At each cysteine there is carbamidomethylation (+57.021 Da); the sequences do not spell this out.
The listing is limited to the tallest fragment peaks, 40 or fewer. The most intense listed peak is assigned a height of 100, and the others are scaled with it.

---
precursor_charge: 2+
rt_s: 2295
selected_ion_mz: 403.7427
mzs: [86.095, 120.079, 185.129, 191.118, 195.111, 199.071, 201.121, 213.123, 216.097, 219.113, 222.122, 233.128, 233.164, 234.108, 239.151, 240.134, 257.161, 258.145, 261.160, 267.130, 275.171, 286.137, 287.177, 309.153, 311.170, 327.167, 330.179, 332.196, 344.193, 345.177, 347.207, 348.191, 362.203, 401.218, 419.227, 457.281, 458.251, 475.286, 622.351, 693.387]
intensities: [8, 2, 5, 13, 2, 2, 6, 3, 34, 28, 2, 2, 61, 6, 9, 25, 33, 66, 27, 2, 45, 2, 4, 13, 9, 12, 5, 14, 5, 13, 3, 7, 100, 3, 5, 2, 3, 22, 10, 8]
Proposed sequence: LAFLSQK
Conf.: high, 99%
Modifications: none
Formula: C38H63N9O10
Monoisotopic mass: 805.4698 Da
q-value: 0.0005
Source protein: Albumin (LOC106041911, A0A8B9EC57)
Protein positions: 244-250
Annotated peaks:
* 86.095 = imm. L/I
* 120.079 = imm. F
* 185.129 = b2
* 191.118 = int. AF-CO
* 201.121 = int. LS
* 216.097 = int. SQ
* 219.113 = int. AF
* 233.164 = int. FL-CO
* 257.161 = y2-H2O
* 258.145 = y2-NH3
* 261.160 = int. FL
* 275.171 = y2
* 330.179 = int. FLS-H2O
* 332.196 = b3
* 344.193 = y3-H2O
* 345.177 = y3-NH3
* 348.191 = int. FLS
* 362.203 = y3
* 419.227 = int. AFLS
* 457.281 = y4-H2O
* 475.286 = y4
* 622.351 = y5
* 693.387 = y6

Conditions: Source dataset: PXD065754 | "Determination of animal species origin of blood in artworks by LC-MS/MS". Experimental condition: extract: tryptic peptide digest. Digestion protease: trypsin. Instrument used: timsTOF HT.